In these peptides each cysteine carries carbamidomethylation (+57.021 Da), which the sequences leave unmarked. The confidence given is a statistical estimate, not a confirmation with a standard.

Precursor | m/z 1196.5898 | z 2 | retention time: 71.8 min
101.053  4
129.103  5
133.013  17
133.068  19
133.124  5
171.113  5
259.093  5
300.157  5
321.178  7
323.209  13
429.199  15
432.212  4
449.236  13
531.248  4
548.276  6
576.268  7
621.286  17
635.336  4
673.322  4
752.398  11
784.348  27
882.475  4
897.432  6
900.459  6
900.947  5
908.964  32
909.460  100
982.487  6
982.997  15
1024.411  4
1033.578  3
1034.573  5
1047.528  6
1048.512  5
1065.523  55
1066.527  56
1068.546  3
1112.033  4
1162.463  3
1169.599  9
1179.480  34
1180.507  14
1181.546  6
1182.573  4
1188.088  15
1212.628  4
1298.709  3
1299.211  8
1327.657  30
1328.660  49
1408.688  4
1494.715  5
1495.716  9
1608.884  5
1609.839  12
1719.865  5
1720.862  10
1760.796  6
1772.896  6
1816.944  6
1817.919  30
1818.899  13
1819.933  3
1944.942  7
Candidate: GLEEFPPKSNLDPAIYGDQSSK
ID confidence: very strong
Modifications: none | Elemental formula: C106H162N26O37 | Calculated mass: 2391.1594 Da | Precursor error: +2.4 ppm | Matched intensity: 48% | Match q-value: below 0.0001 | Measured neutral mass: 2391.165 Da | Order taken from the database: G1-L2, P7-K8, S9-L11, P13-A14, G17-D18, S20-K22
Peaks accounted for:
101.053  4 unknown
129.103  5 y1-H2O
133.013  17 unknown
133.068  19 unknown
133.124  5 unknown
171.113  5 b2
259.093  5 unknown
300.157  5 b3
321.178  7 y3
323.209  13 int(PPK)
429.199  15 b4
432.212  4 y4-NH3
449.236  13 y4
531.248  4 unknown
548.276  6 a5
576.268  7 b5
621.286  17 y6
635.336  4 unknown
673.322  4 b6
752.398  11 unknown
784.348  27 y7
882.475  4 unknown
897.432  6 y8
900.459  6 unknown
900.947  5 unknown
908.964  32 y17++
909.460  100 unknown
982.487  6 y18++
982.997  15 unknown
1024.411  4 unknown
1033.578  3 unknown
1034.573  5 unknown
1047.528  6 unknown
1048.512  5 unknown
1065.523  55 y10
1066.527  56 y10 iso1
1068.546  3 unknown
1112.033  4 unknown
1162.463  3 unknown
1169.599  9 unknown
1179.480  34 unknown
1180.507  14 unknown
1181.546  6 unknown
1182.573  4 unknown
1188.088  15 precursor-NH3++
1212.628  4 b11
1298.709  3 unknown
1299.211  8 unknown
1327.657  30 b12
1328.660  49 b12 iso1
1408.688  4 unknown
1494.715  5 y14
1495.716  9 unknown
1608.884  5 unknown
1609.839  12 unknown
1719.865  5 y16
1720.862  10 unknown
1760.796  6 unknown
1772.896  6 unknown
1816.944  6 unknown
1817.919  30 unknown
1818.899  13 unknown
1819.933  3 unknown
1944.942  7 unknown

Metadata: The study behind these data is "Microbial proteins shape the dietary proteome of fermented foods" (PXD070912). Bead-beating lysis in 5% SDS, S-Trap digestion with trypsin, 1 µg peptides on 75 cm PepMap C18 nanoLC, 140 min gradient, Orbitrap Exploris 480 DDA top-15. Conditions of this sample: material: tempeh; extract: SDS lysate, S-Trap tryptic peptides. Peptides were generated by digestion with trypsin. How were the spectra acquired? On Orbitrap Exploris 480, using HCD.